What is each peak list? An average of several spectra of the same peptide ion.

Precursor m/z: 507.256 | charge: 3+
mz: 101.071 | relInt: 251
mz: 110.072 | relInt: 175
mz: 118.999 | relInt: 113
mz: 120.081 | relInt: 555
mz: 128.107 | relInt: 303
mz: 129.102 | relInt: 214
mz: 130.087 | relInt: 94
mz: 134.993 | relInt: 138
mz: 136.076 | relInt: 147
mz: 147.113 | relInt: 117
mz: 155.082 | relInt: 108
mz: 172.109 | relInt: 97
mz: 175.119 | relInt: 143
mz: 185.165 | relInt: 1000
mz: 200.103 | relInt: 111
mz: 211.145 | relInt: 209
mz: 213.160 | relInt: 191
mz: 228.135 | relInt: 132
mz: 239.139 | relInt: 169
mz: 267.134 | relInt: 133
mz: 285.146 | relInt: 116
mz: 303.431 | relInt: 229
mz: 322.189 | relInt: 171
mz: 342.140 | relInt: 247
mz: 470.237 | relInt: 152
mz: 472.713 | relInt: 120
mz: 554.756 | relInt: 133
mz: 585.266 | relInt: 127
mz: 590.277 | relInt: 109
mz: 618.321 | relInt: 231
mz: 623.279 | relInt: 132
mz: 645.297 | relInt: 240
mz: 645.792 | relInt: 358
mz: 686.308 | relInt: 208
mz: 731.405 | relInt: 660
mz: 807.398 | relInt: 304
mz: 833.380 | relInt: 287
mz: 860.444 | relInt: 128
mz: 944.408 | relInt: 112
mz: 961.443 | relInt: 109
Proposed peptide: LVQAFQFTDKHGE
Confidence: very strong
Modified residues: none; Theoretical neutral mass: 1518.7467 Da; Explained intensity: 55%; Cleavages seen: 9 of 12; Order not fixed by the main ion series: L1-V2, H11-E13
Labelled peaks: 342.140 (y(3)), 470.237 (y(4)), 585.266 (y(5)), 686.308 (y(6)), 833.380 (y(7)), 961.443 (y(8)), 554.756 (y(9)++), 590.277 (y(10)++), 213.160 (b(2)), 944.408 (y(8)-NH3), 472.713 (y(8)-NH3++), 645.297 (y(11)-H2O++), 645.792 (y(11)-NH3++), 185.165 (a(2)), 172.109 (internal QA-CO), 200.103 (internal QA), 228.135 (internal VQ), 101.071 (immonium Q), 110.072 (immonium H), 120.081 (immonium F)

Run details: This sample is of Escherichia coli origin. The experiment used HCD for fragmentation.